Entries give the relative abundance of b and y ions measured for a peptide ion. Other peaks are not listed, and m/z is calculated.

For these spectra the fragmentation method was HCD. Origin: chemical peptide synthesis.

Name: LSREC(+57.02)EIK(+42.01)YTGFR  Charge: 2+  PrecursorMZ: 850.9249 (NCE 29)
175.119 100.0 y1+; 322.187 12.0 y2+; 357.224 25.0 b3+; 379.209 18.0 y3+;
480.257 42.0 y4+; 486.267 19.0 b4+; 643.320 70.0 y5+; 775.340 57.0 b6+;
813.425 71.0 y6+; 888.424 53.0 b7+; 926.509 71.0 y7+; 1055.552 52.0 y8+;
1058.530 51.0 b8+; 1215.583 64.0 y9+; 1221.593 47.0 b9+; 1322.641 20.0 b10+;
1344.625 62.0 y10+; 1526.731 55.0 b12+

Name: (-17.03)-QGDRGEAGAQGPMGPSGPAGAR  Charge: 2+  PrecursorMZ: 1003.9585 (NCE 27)
175.119 14.0 y1+; 303.178 4.0 y3+; 440.189 8.0 b4+; 471.267 5.0 y5+;
528.289 6.0 y6+; 626.253 19.0 b6+; 697.290 5.0 b7+; 712.374 10.0 y8+;
754.311 4.0 b8+; 769.395 14.0 y9+; 825.349 8.0 b9+; 862.418 100.0 y19++;
919.932 5.0 y20++; 953.407 18.0 b10+; 997.488 10.0 y11+; 1010.429 13.0 b11+;
1054.510 21.0 y12+; 1182.568 8.0 y13+; 1238.522 12.0 b13+; 1253.606 6.0 y14+;
1295.543 9.0 b14+; 1310.627 8.0 y15+; 1381.664 14.0 y16+; 1536.650 6.0 b17+;
1567.728 7.0 y18+; 1832.798 5.0 b21+

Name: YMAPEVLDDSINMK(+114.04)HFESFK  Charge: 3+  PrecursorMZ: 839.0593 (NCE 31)
147.113 14.0 y1+; 294.181 9.0 y2+; 295.111 90.0 b2+; 366.148 17.0 b3+;
381.213 20.0 y3+; 510.256 9.0 y4+; 641.306 8.0 y9++; 657.324 20.0 y5+;
741.364 17.0 y11++; 794.383 27.0 y6+; 798.877 14.0 y12++; 856.391 31.0 y13++;
912.933 44.0 y14++; 962.467 45.0 y15++; 1026.988 23.0 y16++; 1036.521 17.0 y7+;
1075.515 100.0 y17++; 1111.033 40.0 y18++; 1281.604 20.0 y9+; 1481.721 12.0 y11+;
1711.774 6.0 y13+

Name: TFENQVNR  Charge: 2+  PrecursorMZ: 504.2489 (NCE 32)
175.119 13.0 y1+; 249.123 25.0 b2+; 289.162 12.0 y2+; 378.166 2.0 b3+;
388.230 15.0 y3+; 453.725 2.0 y7++; 492.209 1.0 b4+; 516.289 13.0 y4+;
630.332 48.0 y5+; 759.374 100.0 y6+; 906.443 8.0 y7+

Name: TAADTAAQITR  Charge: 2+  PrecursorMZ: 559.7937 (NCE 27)
173.092 65.0 b2+; 175.119 4.0 y1+; 244.129 15.0 b3+; 276.167 8.0 y2+;
359.156 15.0 b4+; 380.719 3.0 y7++; 389.251 9.0 y3+; 460.204 5.0 b5+;
473.751 2.0 y9++; 509.270 2.0 y10++; 517.309 16.0 y4+; 531.241 6.0 b6+;
588.346 44.0 y5+; 602.278 2.0 b7+; 659.383 43.0 y6+; 730.337 2.0 b8+;
760.431 43.0 y7+; 843.421 1.0 b9+; 875.458 56.0 y8+; 944.468 1.0 b10+;
946.495 100.0 y9+; 1017.532 4.0 y10+

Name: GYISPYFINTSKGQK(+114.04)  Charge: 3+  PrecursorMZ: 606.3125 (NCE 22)
221.092 23.0 b2+; 261.156 8.0 y1+; 334.176 15.0 b3+; 421.208 12.0 b4+;
446.236 3.0 y3+; 574.331 3.0 y4+; 650.338 2.0 y10++; 661.363 4.0 y5+;
698.865 74.0 y11++; 742.381 100.0 y12++; 762.410 5.0 y6+; 798.923 41.0 y13++;
876.453 10.0 y7+; 989.537 5.0 y8+; 1136.606 7.0 y9+

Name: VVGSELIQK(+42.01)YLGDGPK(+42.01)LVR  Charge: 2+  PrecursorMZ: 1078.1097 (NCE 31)
175.119 15.0 y1+; 199.144 6.0 b2+; 256.166 3.0 b3+; 274.187 10.0 y2+;
343.198 2.0 b4+; 387.271 8.0 y3+; 472.240 7.0 b5+; 585.324 17.0 b6+;
654.430 11.0 y5+; 698.408 7.0 b7+; 711.451 100.0 y6+; 826.478 15.0 y7+;
883.500 60.0 y8+; 996.572 41.0 b9+; 1159.636 50.0 b10+; 1329.753 29.0 y11+;
1457.811 34.0 y12+; 1570.895 14.0 y13+; 1683.979 4.0 y14+; 1957.075 1.0 y17+

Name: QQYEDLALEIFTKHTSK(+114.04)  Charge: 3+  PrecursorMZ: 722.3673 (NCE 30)
257.124 25.0 b2+; 261.156 42.0 y1+; 348.188 30.0 y2+; 408.222 4.0 y6++;
420.188 5.0 b3+; 449.235 20.0 y3+; 481.756 21.0 y7++; 538.298 26.0 y8++;
586.294 47.0 y4+; 602.820 19.0 y9++; 659.362 36.0 y10++; 664.257 5.0 b5+;
694.880 49.0 y11++; 714.389 27.0 y5+; 751.422 36.0 y12++; 777.341 4.0 b6+;
808.936 68.0 y13++; 815.437 53.0 y6+; 848.378 10.0 b7+; 873.457 51.0 y14++;
954.989 65.0 y15++; 961.463 7.0 b8+; 962.505 100.0 y7+; 1075.589 44.0 y8+;
1090.505 4.0 b9+; 1204.632 33.0 y9+; 1317.716 13.0 y10+; 1388.753 4.0 y11+

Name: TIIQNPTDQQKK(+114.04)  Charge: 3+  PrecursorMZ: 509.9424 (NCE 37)
131.081 8.0 y1++; 215.139 91.0 b2+; 261.156 5.0 y1+; 328.223 9.0 b3+;
389.251 54.0 y2+; 456.282 7.0 b4+; 479.751 42.0 y7++; 517.309 16.0 y3+;
536.773 5.0 y8++; 570.325 10.0 b5+; 645.368 26.0 y4+; 760.395 64.0 y5+;
861.442 27.0 y6+; 958.495 100.0 y7+; 1072.538 40.0 y8+